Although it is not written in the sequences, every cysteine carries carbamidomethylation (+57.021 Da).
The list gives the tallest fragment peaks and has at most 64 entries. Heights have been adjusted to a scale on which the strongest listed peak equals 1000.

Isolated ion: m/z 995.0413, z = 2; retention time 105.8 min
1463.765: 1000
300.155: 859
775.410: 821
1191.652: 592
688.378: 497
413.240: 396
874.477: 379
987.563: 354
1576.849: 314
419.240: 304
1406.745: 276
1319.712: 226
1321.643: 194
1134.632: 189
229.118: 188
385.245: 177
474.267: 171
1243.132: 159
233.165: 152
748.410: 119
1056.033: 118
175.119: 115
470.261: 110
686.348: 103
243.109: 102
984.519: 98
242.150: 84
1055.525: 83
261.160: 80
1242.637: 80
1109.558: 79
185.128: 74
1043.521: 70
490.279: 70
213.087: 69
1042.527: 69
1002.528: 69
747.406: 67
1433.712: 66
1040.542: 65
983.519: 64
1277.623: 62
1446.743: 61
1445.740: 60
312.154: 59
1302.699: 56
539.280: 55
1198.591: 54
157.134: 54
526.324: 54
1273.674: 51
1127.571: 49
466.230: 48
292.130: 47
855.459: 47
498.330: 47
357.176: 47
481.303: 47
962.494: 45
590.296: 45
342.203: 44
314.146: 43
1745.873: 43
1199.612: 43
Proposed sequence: IDALLGSQGFLVSPTAPFR [0.99]
PTMs: none
Backbone bonds with an ion: 15 of 18
Measured neutral mass: 1988.068 Da
Order not fixed by the main ion series: I1-D2, P14-T15, P17-F18
Annotation: 175.119 y1, 419.240 y3, 490.279 y4, 688.378 y6, 775.410 y7, 874.477 y8, 987.563 y9, 1134.632 y10, 1191.652 y11, 1319.712 y12, 1406.745 y13, 1463.765 y14, 1576.849 y15, 229.118 b2, 300.155 b3, 413.240 b4, 526.324 b5, 855.459 b9, 1002.528 b10, 1446.743 y14-NH3, 984.519 b10-H2O, 385.245 a4, 498.330 a5, 157.134 int AL-CO, 185.128 int AL, 233.165 int FL-CO, 261.160 int FL, 357.176 int SPTA

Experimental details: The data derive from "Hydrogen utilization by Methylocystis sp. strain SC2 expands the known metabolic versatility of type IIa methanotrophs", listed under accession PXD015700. The material is from Methylocystis hydrogenophila. Sample conditions: strain: SC2; material: cells. Proteins were digested with trypsin. Instrument = Q Exactive.